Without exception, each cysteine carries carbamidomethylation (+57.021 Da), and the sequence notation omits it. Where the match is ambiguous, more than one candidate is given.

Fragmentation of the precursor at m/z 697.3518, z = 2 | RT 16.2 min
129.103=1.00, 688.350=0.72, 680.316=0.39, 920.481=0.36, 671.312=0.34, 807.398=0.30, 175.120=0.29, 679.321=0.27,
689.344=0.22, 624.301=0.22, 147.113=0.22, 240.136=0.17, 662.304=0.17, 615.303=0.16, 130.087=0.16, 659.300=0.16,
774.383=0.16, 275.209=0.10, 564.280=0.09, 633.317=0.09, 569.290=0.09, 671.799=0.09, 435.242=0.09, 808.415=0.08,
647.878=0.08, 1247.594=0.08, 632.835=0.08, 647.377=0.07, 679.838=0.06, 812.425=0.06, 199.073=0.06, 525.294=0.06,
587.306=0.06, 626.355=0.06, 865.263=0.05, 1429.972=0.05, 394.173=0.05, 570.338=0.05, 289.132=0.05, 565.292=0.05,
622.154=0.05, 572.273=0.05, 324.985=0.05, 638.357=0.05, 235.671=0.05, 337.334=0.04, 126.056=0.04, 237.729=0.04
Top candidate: ESEKLKDECKK
How sure: 0.90
Mods: only the fixed ones | Monoisotopic mass: 1392.6919 Da | Matched intensity: 57%
Explained peaks: y(1)-H2O = 129.10 | y(1)-NH3 = 130.09 | y(1) = 147.11 | b(2)-H2O = 199.07 | y(2) = 275.21 | internal CK = 289.13 | y(3) = 435.24 | y(4) = 564.28 | b(5)-H2O = 569.29 | b(5) = 587.31 | b(10)-H2O++ = 615.30 | b(10)++ = 624.30 | y(10)++ = 632.84 | y(5) = 679.32 | prec-H2O++ = 688.35 | y(6) = 807.40 | b(7)-H2O = 812.43 | y(7) = 920.48 | b(10) = 1247.59

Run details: Material from Homo sapiens was analysed. Sample conditions: material: cell line; strain: IOSE397. Proteolysis: trypsin. The method of fragmentation was HCD.